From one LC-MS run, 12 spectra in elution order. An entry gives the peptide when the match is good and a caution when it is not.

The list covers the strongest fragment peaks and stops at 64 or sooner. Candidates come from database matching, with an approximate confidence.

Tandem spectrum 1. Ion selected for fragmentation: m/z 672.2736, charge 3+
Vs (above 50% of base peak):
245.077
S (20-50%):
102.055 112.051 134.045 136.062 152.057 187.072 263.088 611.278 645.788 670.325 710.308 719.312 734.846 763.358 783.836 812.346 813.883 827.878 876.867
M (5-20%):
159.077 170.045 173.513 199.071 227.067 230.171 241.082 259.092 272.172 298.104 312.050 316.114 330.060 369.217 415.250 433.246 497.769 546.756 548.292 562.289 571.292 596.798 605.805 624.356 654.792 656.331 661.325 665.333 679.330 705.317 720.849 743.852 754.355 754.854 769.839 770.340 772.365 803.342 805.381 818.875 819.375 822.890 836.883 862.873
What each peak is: 134.045 (y1 +D); 263.088 (y2 +E); 415.250 (b2 +[+229.1629]-GQ); 546.756 (b7++); 611.278 (b8++ +E); 654.792 (b9++ +S); 719.312 (b10++ +E); 783.836 (b11++ +E); 812.346 (b12++ +G); 876.867 (b13++ +E); 245.077 (y2-H2O); 369.217 (b5-H3PO4++); 433.246 (b6-H3PO4++); 497.769 (b7-H3PO4++); 562.289 (b8-H3PO4++); 605.805 (b9-H3PO4++); 645.788 (b9-H2O++); 670.325 (b10-H3PO4++); 710.308 (b10-H2O++); 734.846 (b11-H3PO4++); 763.358 (b12-H3PO4++); 803.342 (b12-H2O++); 827.878 (b13-H3PO4++); 159.077 (EG-CO internal); 187.072 (EG internal); 241.082 (EE-H2O internal); 259.092 (EE internal); 298.104 (EEG-H2O internal); 316.114 (EEG internal); 102.055 (immonium E); 230.171 (tag ion)
Call: [+229.1629]-GQPRS[+79.9663]QEESEEGEED
Probability: 99%
Formula: C73[13C]4H121N21[15N]O39P
Backbone bonds with an ion: 9 of 14
Organism: Homo sapiens
Order not fixed by the main ion series: G1-Q2, P3-E7

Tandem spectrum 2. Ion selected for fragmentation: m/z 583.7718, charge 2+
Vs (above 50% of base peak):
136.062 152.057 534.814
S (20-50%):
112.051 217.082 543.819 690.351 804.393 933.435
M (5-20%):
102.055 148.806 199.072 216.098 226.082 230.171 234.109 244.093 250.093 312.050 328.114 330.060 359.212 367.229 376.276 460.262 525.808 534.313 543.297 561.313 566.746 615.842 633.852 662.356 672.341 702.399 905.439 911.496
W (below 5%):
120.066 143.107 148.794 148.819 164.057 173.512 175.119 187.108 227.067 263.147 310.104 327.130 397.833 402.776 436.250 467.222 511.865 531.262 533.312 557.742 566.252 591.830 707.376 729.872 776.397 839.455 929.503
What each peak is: 120.066 (y1 +T); 234.109 (y2 +N); 359.212 (b1 +[+229.1629]-E); 460.262 (b2 +T); 561.313 (b3 +T); 690.351 (b4 +E); 804.393 (b5 +N); 933.435 (b6 +E); 102.055 (y1-H2O); 216.098 (y2-H2O); 217.082 (y2-NH3); 543.297 (b3-H2O); 672.341 (b4-H2O); 533.312 (a3); 662.356 (a4); 776.397 (a5); 905.439 (a6); 230.171 (tag ion)
Call: [+229.1629]-ETTENENT
Probability: 99%
Formula: C43[13C]4H76N11[15N]O22
Backbone bonds with an ion: 7 of 7
Organism: Homo sapiens
Order not fixed by the main ion series: none

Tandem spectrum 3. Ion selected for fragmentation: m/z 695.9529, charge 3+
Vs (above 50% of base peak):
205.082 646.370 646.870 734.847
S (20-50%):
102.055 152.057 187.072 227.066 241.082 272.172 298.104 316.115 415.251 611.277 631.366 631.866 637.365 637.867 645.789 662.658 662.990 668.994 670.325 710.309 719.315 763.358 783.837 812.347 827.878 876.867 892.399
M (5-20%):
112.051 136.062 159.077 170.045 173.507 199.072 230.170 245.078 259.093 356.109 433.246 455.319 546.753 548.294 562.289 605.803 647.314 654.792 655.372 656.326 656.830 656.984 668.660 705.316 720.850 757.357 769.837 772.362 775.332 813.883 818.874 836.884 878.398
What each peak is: 205.082 (y2 +DA); 415.251 (b2 +[+229.1629]-GQ); 546.753 (b7++); 611.277 (b8++ +E); 654.792 (b9++ +S); 719.315 (b10++ +E); 783.837 (b11++ +E); 812.347 (b12++ +G); 876.867 (b13++ +E); 187.072 (y2-H2O); 316.115 (y3-H2O); 433.246 (b6-H3PO4++); 562.289 (b8-H3PO4++); 605.803 (b9-H3PO4++); 645.789 (b9-H2O++); 670.325 (b10-H3PO4++); 710.309 (b10-H2O++); 734.847 (b11-H3PO4++); 763.358 (b12-H3PO4++); 827.878 (b13-H3PO4++); 892.399 (b14-H3PO4++); 102.055 (immonium E); 230.170 (tag ion)
Call: [+229.1629]-GQPRS[+79.9663]QEESEEGEEDA
Probability: 99%
Formula: C76[13C]4H126N22[15N]O40P
Backbone bonds with an ion: 9 of 15
Organism: Homo sapiens
Order not fixed by the main ion series: G1-Q2, P3-E7, D15-A16

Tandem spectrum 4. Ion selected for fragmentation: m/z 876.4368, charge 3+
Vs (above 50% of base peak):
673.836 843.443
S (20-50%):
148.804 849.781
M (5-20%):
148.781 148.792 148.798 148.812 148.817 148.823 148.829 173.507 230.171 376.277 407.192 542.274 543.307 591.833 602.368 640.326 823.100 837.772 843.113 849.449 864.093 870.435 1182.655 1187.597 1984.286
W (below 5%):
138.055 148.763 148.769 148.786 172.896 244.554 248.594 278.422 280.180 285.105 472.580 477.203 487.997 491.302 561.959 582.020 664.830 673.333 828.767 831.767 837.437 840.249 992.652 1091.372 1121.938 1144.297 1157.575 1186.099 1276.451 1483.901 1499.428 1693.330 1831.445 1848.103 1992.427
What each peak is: 376.277 (y1 +K[+229.1629]); 602.368 (y3 +PE); 543.307 (y8++); 1182.655 (y9 +P); 591.833 (y9++); 640.326 (b4); 542.274 (b8++); 673.836 (b11-H3PO4++); 843.443 (precursor-H3PO4+++); 870.435 (precursor-NH3+++); 230.171 (tag ion)
Call: [+229.1629]-GHTDTEGRPPS[+79.9663]PPPTSTPEK[+229.1629] picked at isotope +1
Probability: 45%

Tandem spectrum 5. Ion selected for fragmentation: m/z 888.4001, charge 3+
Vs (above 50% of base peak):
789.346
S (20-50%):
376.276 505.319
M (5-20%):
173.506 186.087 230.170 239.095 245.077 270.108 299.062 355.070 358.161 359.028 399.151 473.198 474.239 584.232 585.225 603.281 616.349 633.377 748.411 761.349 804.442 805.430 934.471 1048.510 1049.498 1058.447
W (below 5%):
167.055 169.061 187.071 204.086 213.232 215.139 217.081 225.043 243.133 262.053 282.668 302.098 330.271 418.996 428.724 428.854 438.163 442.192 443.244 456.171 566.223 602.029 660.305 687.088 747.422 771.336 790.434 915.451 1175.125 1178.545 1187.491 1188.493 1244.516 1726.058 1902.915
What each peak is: 376.276 (y1 +K[+229.1629]); 505.319 (y2 +E); 633.377 (y3 +Q); 748.411 (y4 +N[+0.9840]); 805.430 (y5 +G); 934.471 (y6 +E); 1049.498 (y7 +D); 1178.545 (y8 +E); 474.239 (b2 +[+229.1629]-ED); 603.281 (b3 +E); 660.305 (b4 +G); 789.346 (b5 +E); 1058.447 (b8 +PGD); 1187.491 (b9 +E); 1244.516 (b10 +G); 616.349 (y3-NH3); 771.336 (b5-H2O); 761.349 (a5); 169.061 (EG-H2O internal); 186.087 (GQ internal); 187.071 (EG internal); 215.139 (LE-CO internal); 217.081 (DE-CO internal); 243.133 (LE internal); 245.077 (DE internal); 270.108 (PGD internal); 302.098 (DEG internal); 358.161 (LED internal); 399.151 (EPGD internal); 456.171 (PGDEG internal); 584.232 (PGDEGQ internal); 230.170 (tag ion); 1188.493 (b9 isotope)
Call: [+229.1629]-EDEGEPGDEGQLEDEGN[+0.9840]QEK[+229.1629]
Probability: 95%
Formula: C102[13C]8H169N25[15N]2O49
Backbone bonds with an ion: 15 of 19
Organism: Homo sapiens
Order not fixed by the main ion series: E1-D2, P6-D8, Q11-L12

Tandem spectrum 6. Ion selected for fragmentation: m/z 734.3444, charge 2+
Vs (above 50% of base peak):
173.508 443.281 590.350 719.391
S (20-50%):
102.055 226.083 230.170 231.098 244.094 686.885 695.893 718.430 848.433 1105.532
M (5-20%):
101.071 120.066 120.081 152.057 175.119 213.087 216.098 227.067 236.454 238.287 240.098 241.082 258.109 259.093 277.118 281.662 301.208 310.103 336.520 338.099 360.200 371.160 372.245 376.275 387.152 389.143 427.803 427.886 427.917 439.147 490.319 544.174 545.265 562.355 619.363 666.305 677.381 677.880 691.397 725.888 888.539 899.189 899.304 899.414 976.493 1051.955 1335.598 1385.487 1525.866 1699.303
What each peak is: 120.066 (y1 +T); 301.208 (b1 +[+229.1629]-A); 372.245 (b2 +A); 443.281 (b3 +A); 590.350 (b4 +F); 719.391 (b5 +E); 848.433 (b6 +E); 976.493 (b7 +Q); 1105.532 (b8 +E); 102.055 (y1-H2O); 231.098 (y2-H2O); 562.355 (a4); 691.397 (a5); 387.152 (EEQ internal); 101.071 (immonium Q); 120.081 (immonium F); 230.170 (tag ion)
Call: [+229.1629]-AAAFEEQENET
Probability: 99%
Formula: C59[13C]4H95N14[15N]O25
Backbone bonds with an ion: 9 of 10
Organism: Homo sapiens
Order not fixed by the main ion series: N9-E10

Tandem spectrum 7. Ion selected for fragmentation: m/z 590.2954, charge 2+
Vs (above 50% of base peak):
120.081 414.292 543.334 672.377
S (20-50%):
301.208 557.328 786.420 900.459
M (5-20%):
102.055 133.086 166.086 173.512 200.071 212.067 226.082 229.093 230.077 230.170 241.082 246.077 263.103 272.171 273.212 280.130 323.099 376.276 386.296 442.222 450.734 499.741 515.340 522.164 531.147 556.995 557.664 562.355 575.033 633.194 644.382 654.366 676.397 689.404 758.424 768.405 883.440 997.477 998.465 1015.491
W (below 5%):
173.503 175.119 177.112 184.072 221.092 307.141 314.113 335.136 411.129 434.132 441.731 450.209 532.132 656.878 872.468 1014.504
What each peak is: 166.086 (y1 +F); 280.130 (y2 +N); 301.208 (b1 +[+229.1629]-A); 414.292 (b2 +L); 543.334 (b3 +E); 672.377 (b4 +E); 786.420 (b5 +N); 900.459 (b6 +N); 1014.504 (b7 +N); 263.103 (y2-NH3); 654.366 (b4-H2O); 768.405 (b5-H2O); 883.440 (b6-NH3); 997.477 (b7-NH3); 273.212 (a1); 386.296 (a2); 515.340 (a3); 644.382 (a4); 758.424 (a5); 872.468 (a6); 229.093 (NN internal); 102.055 (immonium E); 120.081 (immonium F); 230.170 (tag ion)
Call: [+229.1629]-ALEENNNF
Probability: 50%
Next best: [+229.1629]-AIEENNNF, probability 50%

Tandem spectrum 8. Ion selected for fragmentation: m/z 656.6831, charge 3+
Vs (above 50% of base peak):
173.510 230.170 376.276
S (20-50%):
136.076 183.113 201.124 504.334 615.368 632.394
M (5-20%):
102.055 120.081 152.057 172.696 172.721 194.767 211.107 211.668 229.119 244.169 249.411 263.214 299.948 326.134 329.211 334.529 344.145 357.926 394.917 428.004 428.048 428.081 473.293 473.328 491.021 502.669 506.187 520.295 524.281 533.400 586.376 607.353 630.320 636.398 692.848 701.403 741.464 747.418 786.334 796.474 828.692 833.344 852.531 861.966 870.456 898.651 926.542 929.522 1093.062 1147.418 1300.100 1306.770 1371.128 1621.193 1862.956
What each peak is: 376.276 (y1 +K[+229.1629]); 504.334 (y2 +Q); 632.394 (y3 +Q); 747.418 (y4 +D); 870.456 (y10++); 229.119 (b2 +EV); 344.145 (b3 +D); 929.522 (b6 +LK[+229.1629]D); 615.368 (y3-NH3); 211.107 (b2-H2O); 326.134 (b3-H2O); 796.474 (b5-H2O); 102.055 (a1); 201.124 (a2); 586.376 (DLK[+229.1629] internal); 701.403 (DLK[+229.1629]D internal); 136.076 (immonium Y); 230.170 (tag ion)
Call: EVDLK[+229.1629]DYEDQQK[+229.1629]
Probability: 99%
Formula: C80[13C]8H140N18[15N]2O30
Backbone bonds with an ion: 7 of 11
Organism: Homo sapiens
Order not fixed by the main ion series: E1-V2, L4-D6, Y7-E8

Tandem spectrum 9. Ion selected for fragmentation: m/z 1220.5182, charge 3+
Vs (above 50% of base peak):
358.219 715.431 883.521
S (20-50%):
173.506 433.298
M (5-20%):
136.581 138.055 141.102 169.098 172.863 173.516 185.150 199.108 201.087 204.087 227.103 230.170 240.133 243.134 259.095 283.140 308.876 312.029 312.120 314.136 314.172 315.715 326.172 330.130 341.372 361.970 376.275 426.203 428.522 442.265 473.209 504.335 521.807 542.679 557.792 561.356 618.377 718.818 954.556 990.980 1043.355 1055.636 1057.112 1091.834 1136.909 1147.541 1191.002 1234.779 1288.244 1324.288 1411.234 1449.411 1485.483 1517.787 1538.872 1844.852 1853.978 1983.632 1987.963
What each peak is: 376.275 (y1 +K[+229.1629]); 433.298 (y2 +G); 504.335 (y3 +A); 561.356 (y4 +G); 618.377 (y5 +G); 715.431 (y6 +P); 358.219 (y6++); 883.521 (y8 +PA); 442.265 (y8++); 954.556 (y9 +A); 201.087 (b2 +EA); 330.130 (b3 +E); 312.120 (b3-H2O); 141.102 (AP-CO internal); 169.098 (AP internal); 199.108 (PE-CO internal); 227.103 (PE internal); 240.133 (APA internal); 243.134 (EL internal); 259.095 (EE internal); 283.140 (APGG internal); 314.136 (ESP internal); 314.172 (AEL internal); 326.172 (PEV internal); 473.209 (PEVM[+15.9949] internal); 230.170 (tag ion)
Call: EAELESPEVM[+15.9949]PEEEDEDDEDGGEEAPAPGGAGK[+229.1629]
Probability: 70%
Next best: EAELESP[+15.9949]EVMPEEEDEDDEDGGEEAPAPGGAGK[+229.1629], probability 10%; EAELESPEVMP[+15.9949]EEEDEDDEDGGEEAPAPGGAGK[+229.1629], probability 10%
Organism: Homo sapiens

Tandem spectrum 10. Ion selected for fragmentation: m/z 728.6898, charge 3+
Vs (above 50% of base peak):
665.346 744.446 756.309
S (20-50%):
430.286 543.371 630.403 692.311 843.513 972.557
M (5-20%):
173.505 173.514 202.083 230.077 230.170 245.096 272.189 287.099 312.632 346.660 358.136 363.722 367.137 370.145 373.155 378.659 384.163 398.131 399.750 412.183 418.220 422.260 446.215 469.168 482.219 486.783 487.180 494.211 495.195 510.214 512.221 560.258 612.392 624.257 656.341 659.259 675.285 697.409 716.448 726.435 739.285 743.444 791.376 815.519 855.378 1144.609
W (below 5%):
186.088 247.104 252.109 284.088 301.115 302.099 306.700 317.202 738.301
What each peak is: 247.104 (y2 +NN); 384.163 (y3 +H); 512.221 (y4 +Q); 659.259 (y5 +M[+15.9949]); 756.309 (y6 +P); 378.659 (y6++); 855.378 (y7 +V); 317.202 (b1 +[+229.1629]-S); 430.286 (b2 +L); 543.371 (b3 +L); 630.403 (b4 +S); 744.446 (b5 +N); 843.513 (b6 +V); 972.557 (b7 +E); 1144.609 (b9 +GD); 230.077 (y2-NH3); 367.137 (y3-NH3); 494.211 (y4-H2O); 495.195 (y4-NH3); 692.311 (y6-CH4SO); 739.285 (y6-NH3); 346.660 (y6-CH4SO++); 370.145 (y6-NH3++); 791.376 (y7-CH4SO); 612.392 (b4-H2O); 726.435 (b5-H2O); 716.448 (a5); 815.519 (a6); 186.088 (NA internal); 202.083 (SN internal); 245.096 (PM[+15.9949] internal); 252.109 (HN internal); 284.088 (EGD-H2O internal); 287.099 (GDN internal); 301.115 (DNA internal); 302.099 (EGD internal); 358.136 (GDNA internal); 373.155 (PM[+15.9949]Q internal); 510.214 (PM[+15.9949]QH internal); 624.257 (PM[+15.9949]QHN internal); 230.170 (tag ion)
Call: [+229.1629]-SLLSNVEGDNAVPM[+15.9949]QHNN
Probability: 95%
Next best: [+229.1629]-SLLSNVEGDNAVP[+15.9949]MQHNN, probability 5%
Formula: C87[13C]4H147N26[15N]O33S
Backbone bonds with an ion: 14 of 17
Organism: Homo sapiens
Order not fixed by the main ion series: G8-D9, N10-A11

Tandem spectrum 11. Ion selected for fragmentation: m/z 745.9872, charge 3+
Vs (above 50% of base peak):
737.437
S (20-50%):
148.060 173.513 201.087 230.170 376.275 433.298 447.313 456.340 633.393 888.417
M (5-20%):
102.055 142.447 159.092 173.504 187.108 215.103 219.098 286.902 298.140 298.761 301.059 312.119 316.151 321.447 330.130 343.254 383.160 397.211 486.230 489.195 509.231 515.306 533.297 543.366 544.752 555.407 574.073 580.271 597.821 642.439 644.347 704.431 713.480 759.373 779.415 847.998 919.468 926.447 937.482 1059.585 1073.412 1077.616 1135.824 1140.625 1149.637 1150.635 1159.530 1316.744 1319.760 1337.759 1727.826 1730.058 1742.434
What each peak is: 148.060 (y1 +E); 219.098 (y2 +A); 515.306 (b3 +[+229.1629]-VGE); 644.347 (b4 +E); 759.373 (b5 +D); 888.417 (b6 +E); 1159.530 (b9 +EAA); 201.087 (y2-H2O); 330.130 (y3-H2O); 102.055 (immonium E); 230.170 (tag ion)
Call: [+229.1629]-VGEEDEEAAEAEAEAEEAE
Probability: 90%
Formula: C87[13C]4H139N20[15N]O44
Backbone bonds with an ion: 7 of 18
Organism: Homo sapiens
Order not fixed by the main ion series: V1-E3, E7-A9, E10-E17

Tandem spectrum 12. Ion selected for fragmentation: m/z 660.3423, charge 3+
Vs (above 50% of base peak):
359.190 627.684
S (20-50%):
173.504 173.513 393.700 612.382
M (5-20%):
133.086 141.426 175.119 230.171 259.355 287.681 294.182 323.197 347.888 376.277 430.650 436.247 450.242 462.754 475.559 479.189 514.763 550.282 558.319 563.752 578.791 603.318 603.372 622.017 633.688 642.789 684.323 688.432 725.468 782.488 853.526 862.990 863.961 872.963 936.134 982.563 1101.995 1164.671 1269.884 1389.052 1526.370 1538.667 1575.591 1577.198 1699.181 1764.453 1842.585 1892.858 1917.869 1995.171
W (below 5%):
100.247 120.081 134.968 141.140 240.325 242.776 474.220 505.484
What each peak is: 175.119 (y1 +R); 612.382 (y5); 725.468 (y6 +L); 782.488 (y7 +G); 853.526 (y8 +A); 982.563 (y9 +E); 359.190 (b4++); 563.752 (b7++ +S[+79.9663]LE); 684.323 (b10++ +AGL); 1164.671 (y11-H3PO4); 393.700 (b5-H3PO4++); 450.242 (b6-H3PO4++); 514.763 (b7-H3PO4++); 550.282 (b8-H3PO4++); 578.791 (b9-H3PO4++); 627.684 (precursor-H3PO4+++); 230.171 (tag ion)
Call: [+229.1629]-SREDS[+79.9663]LEAGLPLQVR
Probability: 99%
Formula: C78[13C]4H141N23[15N]O30P
Backbone bonds with an ion: 7 of 14
Organism: Homo sapiens
Order not fixed by the main ion series: S1-D4, S5-L6, P11-V14

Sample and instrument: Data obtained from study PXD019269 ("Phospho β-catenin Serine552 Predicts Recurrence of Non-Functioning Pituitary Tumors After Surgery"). The sample was taken from Homo sapiens. Phosphoproteomic comparison of non-functioning pituitary neuroendocrine tumours grouped as non-invasive/non-recurrent, invasive and recurrent, aiming to find phosphorylation markers of recurrence after surgery. Tumour lysates were pooled per subgroup, TMT 4-plex labelled, combined, fractionated into 12 fractions and each fraction run in duplicate. Sample details: material: pituitary tumour tissue; clinical group: non-functioning pituitary tumour; extract: TiO2 phosphopeptide enrichment; tmt channels: non-invasive/non-recurrent (126), invasive (127, 129), recurrent (130); fraction: bRPLC fraction 7. The peptides result from digestion with trypsin. Fragmentation: HCD; instrument: LTQ Orbitrap.